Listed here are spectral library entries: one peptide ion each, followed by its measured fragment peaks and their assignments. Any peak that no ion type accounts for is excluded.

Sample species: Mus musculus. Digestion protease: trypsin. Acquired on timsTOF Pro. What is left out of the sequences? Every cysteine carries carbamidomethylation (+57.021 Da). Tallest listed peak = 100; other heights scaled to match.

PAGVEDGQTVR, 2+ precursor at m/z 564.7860
226.122 1 b3
297.193 4 a4
325.188 3 b4
454.228 2 b5
560.313 12 y5
569.258 4 b6
675.344 15 y6
786.375 3 y7-H2O
804.386 31 y7
903.455 6 y8
960.475 28 y9
1031.514 26 y10
1128.564 100 precursor
Conf.: 0.99